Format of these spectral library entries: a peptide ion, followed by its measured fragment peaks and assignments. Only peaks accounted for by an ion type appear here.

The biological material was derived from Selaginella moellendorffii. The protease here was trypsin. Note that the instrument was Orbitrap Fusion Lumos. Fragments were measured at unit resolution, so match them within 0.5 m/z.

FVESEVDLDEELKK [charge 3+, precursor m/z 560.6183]
219.24	6	a2
609.48	3	y10^2+
653.22	10	y11^2+
708.70	15	y12-18^2+ or y12-17^2+
717.72	100	y12^2+
767.21	10	y13^2+ or b13^2+
Reliability: 0.99

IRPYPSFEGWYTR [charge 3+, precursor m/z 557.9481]
276.24	6	y2
341.79	7	y5^2+
358.05	10	b6^2+
406.41	7	y6^2+
431.42	8	b7^2+
439.39	37	y3
440.42	8	y3 isotope
480.03	17	y7^2+
487.02	17	b8-18^2+
496.03	100	b8^2+
515.58	8	b9-18^2+
524.57	36	b9^2+
530.45	9	b4
617.64	53	b10^2+
625.50	24	y4
626.48	7	y4 isotope
682.52	64	y5
683.49	27	y5 isotope
699.16	15	b11^2+
714.56	14	b6
749.66	8	b12^2+
811.58	23	y6
812.65	9	y6 isotope
861.69	9	b7
862.65	6	b7 isotope
Reliability: 0.99

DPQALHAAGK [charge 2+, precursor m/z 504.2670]
346.30	7	y4
398.42	13	y8^2+
412.31	8	b4
446.80	100	y9^2+
483.43	21	y5
495.42	65	p-18^2+
596.45	22	y6
667.59	17	y7
668.44	8	y7 isotope
Reliability: 0.99